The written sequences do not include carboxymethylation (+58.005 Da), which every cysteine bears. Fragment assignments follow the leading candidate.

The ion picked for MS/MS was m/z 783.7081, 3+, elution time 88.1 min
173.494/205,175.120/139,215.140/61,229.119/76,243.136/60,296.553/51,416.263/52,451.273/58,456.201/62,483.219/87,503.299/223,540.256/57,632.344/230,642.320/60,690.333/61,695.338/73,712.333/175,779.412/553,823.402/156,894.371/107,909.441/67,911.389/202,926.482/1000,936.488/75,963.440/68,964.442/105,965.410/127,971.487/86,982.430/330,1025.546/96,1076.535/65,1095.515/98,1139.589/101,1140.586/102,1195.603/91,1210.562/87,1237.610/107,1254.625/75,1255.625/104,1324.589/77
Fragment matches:
- y1 +R, 175.120
- y3 +LQ, 416.263
- y4 +S, 503.299
- y5 +E, 632.344
- y6 +F, 779.412
- y7 +F, 926.482
- y8 +V, 1025.546
- y9 +N, 1139.589
- y10 +D, 1254.625
- b10, 911.389
- b11 +A, 982.430
- b12 +L, 1095.515
- b13 +D, 1210.562
- b14 +N, 1324.589
- y7-17, 909.441
- y10-17, 1237.610
- b10-17, 894.371
- b11-17, 965.410
- internal-LD, 229.119
- y9 isotope, 1140.586
- y10 isotope, 1255.625
Putative peptide: APGQADANGEALDNVFFESLQR
Match confidence: near certain, 99%
Alternative assignments: none close
PTMs: none
Calculated mass: 2348.1033 Da
Share of listed intensity explained: 70%
Protein's organism: Mus musculus
Measured neutral mass: 2348.102 Da
Residues the ladder does not order: A1-E10, L20-Q21

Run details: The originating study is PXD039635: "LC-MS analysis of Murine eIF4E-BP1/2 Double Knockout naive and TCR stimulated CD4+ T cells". This sample is of Mus musculus origin. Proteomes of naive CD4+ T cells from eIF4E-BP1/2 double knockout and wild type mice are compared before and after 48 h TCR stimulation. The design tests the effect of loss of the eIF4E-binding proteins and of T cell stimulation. Sample conditions: material: CD4+ T cells. Enzyme: trypsin. Measured on Orbitrap Fusion.